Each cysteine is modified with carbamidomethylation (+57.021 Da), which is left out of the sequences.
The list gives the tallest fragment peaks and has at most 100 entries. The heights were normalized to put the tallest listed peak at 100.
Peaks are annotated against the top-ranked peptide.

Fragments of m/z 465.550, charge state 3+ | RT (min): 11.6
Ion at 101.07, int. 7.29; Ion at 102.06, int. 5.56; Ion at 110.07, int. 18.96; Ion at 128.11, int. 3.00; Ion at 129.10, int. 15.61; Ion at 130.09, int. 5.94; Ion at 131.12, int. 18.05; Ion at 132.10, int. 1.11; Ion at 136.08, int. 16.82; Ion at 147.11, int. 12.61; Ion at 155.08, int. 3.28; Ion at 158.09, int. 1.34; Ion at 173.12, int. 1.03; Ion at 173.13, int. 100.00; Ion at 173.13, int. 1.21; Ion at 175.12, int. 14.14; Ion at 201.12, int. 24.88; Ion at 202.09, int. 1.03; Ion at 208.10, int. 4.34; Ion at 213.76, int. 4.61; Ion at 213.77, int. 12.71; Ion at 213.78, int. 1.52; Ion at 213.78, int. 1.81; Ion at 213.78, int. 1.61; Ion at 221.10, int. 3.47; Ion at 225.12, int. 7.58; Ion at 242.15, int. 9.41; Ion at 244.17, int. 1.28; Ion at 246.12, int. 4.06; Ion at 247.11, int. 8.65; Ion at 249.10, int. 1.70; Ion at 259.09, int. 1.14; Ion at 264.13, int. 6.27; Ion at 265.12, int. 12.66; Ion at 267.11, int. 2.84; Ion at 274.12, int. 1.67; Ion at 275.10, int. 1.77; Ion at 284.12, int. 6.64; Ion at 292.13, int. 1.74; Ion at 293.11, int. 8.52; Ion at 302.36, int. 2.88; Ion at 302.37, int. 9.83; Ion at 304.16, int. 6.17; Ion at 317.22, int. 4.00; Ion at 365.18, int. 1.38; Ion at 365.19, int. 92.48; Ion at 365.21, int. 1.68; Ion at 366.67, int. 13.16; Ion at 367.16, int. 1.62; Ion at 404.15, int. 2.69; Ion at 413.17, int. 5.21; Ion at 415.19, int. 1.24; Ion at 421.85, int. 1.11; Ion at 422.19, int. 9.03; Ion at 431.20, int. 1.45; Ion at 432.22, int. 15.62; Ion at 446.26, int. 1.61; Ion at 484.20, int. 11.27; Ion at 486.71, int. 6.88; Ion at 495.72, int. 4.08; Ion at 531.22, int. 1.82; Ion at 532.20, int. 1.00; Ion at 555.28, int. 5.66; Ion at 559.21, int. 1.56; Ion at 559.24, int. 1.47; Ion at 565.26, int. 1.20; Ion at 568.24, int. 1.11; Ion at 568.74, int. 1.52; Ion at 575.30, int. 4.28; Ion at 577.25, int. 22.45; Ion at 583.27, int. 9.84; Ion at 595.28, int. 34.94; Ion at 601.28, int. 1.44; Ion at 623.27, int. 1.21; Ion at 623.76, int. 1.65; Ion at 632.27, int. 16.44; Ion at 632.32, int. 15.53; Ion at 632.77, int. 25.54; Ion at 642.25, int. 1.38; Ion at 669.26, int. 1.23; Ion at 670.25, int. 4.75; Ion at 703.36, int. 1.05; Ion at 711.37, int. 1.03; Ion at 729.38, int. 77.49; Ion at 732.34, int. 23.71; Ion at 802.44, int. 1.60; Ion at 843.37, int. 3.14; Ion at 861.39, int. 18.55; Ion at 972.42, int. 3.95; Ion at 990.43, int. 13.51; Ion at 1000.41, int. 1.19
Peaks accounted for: Imm-Q (101.07), Imm-E (102.06), Imm-H (110.07), Imm-Y (136.08), y1-NH3 (158.09), y1 (175.12), b2-NH3 (225.12), b2 (242.15), y2 (304.16), y5++ (366.67), y3-NH3 (415.19), y6-H2O++ (422.19), y6++ (431.20), y3 (432.22), y7-H2O++ (486.71), y7++ (495.72), internal YEEH (559.21), y8-H2O++ (568.24), y8-NH3++ (568.74), y8++ (577.25), y4 (595.28), y9-H2O++ (632.27), y9-NH3++ (632.77), y5 (732.34), y6-H2O (843.37), y6 (861.39), y7-H2O (972.42), y7 (990.43)
Proposed sequence: IQYEEHYQER - 99%
Formula: C61H87N17O21; Calculated mass: 1393.6262 Da; Matched intensity: 36%; Bond coverage: 8 of 9; Residues whose order the peaks leave open: I1-Q2

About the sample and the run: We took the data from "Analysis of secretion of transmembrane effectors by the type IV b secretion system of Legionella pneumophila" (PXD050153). Source organism: Legionella pneumophila. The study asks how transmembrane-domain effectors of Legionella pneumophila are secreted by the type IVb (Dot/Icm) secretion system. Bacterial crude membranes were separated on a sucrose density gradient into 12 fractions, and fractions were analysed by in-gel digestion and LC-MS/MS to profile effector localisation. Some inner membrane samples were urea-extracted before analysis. Digestion enzyme: trypsin. Recorded with HCD fragmentation (instrument: Q Exactive).